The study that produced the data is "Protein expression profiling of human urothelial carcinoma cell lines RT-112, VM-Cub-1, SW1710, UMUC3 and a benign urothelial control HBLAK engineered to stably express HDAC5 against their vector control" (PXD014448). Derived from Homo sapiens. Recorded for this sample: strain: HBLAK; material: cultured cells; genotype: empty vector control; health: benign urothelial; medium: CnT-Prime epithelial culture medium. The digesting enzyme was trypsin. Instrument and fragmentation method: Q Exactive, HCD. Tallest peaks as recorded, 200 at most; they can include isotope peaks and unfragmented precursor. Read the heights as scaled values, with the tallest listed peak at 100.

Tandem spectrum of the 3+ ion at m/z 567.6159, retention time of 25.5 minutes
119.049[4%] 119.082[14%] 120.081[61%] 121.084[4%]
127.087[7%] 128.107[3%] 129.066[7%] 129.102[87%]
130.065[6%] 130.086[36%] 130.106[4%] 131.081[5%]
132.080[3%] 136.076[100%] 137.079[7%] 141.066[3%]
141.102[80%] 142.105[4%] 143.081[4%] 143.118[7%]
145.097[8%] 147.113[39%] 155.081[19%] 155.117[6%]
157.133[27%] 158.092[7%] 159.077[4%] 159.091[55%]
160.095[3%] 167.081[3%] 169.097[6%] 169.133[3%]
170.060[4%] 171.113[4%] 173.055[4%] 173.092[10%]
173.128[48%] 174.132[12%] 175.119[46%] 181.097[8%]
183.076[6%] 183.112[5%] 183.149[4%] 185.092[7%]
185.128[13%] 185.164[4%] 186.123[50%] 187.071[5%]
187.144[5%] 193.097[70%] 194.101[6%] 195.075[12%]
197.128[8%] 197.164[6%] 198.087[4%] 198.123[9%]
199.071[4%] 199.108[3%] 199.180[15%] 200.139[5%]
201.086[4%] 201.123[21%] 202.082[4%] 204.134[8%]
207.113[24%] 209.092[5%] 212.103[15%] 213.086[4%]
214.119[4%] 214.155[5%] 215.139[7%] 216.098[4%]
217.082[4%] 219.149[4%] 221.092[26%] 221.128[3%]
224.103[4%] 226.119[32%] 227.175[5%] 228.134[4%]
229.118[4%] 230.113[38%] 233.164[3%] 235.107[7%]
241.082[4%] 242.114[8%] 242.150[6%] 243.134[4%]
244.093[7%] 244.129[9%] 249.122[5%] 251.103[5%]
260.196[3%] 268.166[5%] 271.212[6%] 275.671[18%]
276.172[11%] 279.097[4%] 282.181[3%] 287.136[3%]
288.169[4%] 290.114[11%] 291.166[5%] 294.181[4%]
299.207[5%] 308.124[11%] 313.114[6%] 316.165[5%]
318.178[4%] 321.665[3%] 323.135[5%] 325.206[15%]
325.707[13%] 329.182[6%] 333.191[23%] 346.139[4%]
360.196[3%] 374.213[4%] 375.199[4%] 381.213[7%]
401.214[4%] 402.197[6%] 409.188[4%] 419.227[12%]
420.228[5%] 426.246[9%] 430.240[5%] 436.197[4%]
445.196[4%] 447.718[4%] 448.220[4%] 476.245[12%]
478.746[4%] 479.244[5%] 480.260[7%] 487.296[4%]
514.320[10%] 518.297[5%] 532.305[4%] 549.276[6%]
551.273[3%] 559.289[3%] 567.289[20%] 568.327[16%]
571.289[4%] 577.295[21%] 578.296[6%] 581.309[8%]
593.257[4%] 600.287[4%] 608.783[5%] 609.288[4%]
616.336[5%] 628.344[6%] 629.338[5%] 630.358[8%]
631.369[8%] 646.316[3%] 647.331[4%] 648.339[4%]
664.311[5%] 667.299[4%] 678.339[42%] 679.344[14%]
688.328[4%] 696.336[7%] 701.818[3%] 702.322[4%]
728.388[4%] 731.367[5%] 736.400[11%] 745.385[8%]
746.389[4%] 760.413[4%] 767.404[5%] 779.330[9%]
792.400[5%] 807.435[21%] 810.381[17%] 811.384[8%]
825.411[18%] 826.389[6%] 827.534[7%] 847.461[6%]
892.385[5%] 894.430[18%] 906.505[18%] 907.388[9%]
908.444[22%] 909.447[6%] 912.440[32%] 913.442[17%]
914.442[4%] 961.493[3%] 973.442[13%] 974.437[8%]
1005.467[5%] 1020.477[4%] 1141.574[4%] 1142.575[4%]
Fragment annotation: y1 = 147.113 | y2 = 333.191 | y3 = 480.260 | y4 = 581.309 | y5 = 696.336 | y6 = 810.381 | y7 = 973.442 | y8^2 = 551.273 | y9^2 = 608.783 | y11^2 = 701.818 | b1 = 186.123 | b2 = 299.207 | b6 = 728.388 | y1-18 = 129.102 | y1-17 = 130.086 | y2-17 = 316.165 | b2-17 = 282.181 | b2-18^2 = 141.102 | a2 = 271.212 | Imm-F = 120.081 | Imm-Y = 136.076 | Imm-W = 159.091 | Imm-F M+1 = 121.084 | y1-18 M+1 = 130.106 | Imm-Y M+1 = 137.079 | Imm-W M+1 = 160.095 | y9^2 M+1 = 609.288 | y11^2 M+1 = 702.322 | y6 M+1 = 811.384 | y7 M+1 = 974.437
Proposed sequence: (cam)-KIADDKYNDTFWK
Reliability: 75%
Not ruled out: K(cam)IADDKYNDTFWK [10%]
The site of the modification is ambiguous.
Source protein: Endoplasmin (HSP90B1, P14625)